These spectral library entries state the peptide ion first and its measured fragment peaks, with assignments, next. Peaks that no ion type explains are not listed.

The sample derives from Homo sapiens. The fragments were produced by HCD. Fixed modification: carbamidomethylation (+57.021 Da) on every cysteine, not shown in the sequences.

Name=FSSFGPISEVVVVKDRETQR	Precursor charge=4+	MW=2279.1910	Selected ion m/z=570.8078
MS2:
101.071 / 8% Imm-Q
102.055 / 7% Imm-E
120.081 / 100% Imm-F
127.087 / 4% int(GP-CO)
155.081 / 11% int(GP)
173.129 / 4% int(IS-CO)
175.119 / 26% y1
183.149 / 16% int(PI-CO)
201.124 / 7% int(IS)
207.113 / 33% a2
211.144 / 7% int(PI)
217.098 / 6% b2-H2O
235.107 / 10% b2
268.166 / 3% int(GPI)
304.131 / 6% b3-H2O
345.186 / 4% y5^2+
516.287 / 3% y8^2+
565.816 / 11% y9^2+
615.353 / 20% y10^2+
664.880 / 12% y11^2+
689.374 / 6% y5
729.398 / 12% y12^2+
729.910 / 4% b14-H2O^2+
764.419 / 4% y13-NH3^2+
772.921 / 41% y13^2+
829.464 / 14% y14^2+
877.985 / 8% y15^2+
906.506 / 13% y16^2+
907.006 / 17% y16^2+ 13C
//
Match confidence: 99%

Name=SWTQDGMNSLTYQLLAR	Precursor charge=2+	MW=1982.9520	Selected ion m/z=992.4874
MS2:
159.093 / 10% Imm-W
175.120 / 34% y1
212.105 / 10% int(TQ-H2O)
230.115 / 26% int(TQ)
244.094 / 7% int(QD)
246.125 / 51% a2
246.157 / 41% y2
274.120 / 84% b2
301.116 / 4% int(QDG)
327.133 / 8% int(TQD-H2O)
345.142 / 35% int(TQD)
357.156 / 9% b3-H2O
359.242 / 41% y3
375.166 / 17% b3
402.165 / 4% int(TQDG)
472.325 / 33% y4
485.218 / 8% b4-H2O
600.243 / 10% b5-H2O
600.384 / 40% y5
618.255 / 8% b5
657.271 / 10% b6-H2O
763.447 / 53% y6
796.406 / 9% y14-H2O^2+
846.929 / 6% y15-H2O^2+
847.435 / 8% y15-H2O^2+ 13C
855.931 / 4% y15^2+
864.496 / 96% y7
977.582 / 48% y8
1064.615 / 65% y9
1160.653 / 3% y10-H2O
1161.637 / 14% y10-NH3
1178.658 / 100% y10
1309.692 / 30% y11
1349.703 / 8% y12-NH3
1366.724 / 70% y12
1464.735 / 9% y13-NH3
1481.744 / 55% y13
1592.777 / 3% y14-NH3
1710.871 / 8% y15
//
Match confidence: 99%

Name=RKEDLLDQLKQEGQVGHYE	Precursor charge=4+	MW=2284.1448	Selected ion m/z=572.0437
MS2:
101.072 / 15% Imm-Q
102.056 / 17% Imm-E
110.072 / 89% Imm-H
136.076 / 100% Imm-Y
265.140 / 21% b4^2+
294.158 / 14% int(VGH)
311.124 / 22% y2
321.682 / 30% b5^2+
357.177 / 15% int(LDQ)
435.738 / 21% b7^2+
448.182 / 18% y3
505.204 / 39% y4
529.273 / 54% b4
604.273 / 36% y5
642.357 / 53% b5
765.864 / 37% y13^2+
789.352 / 17% y7
870.471 / 19% b7
//
Match confidence: 99%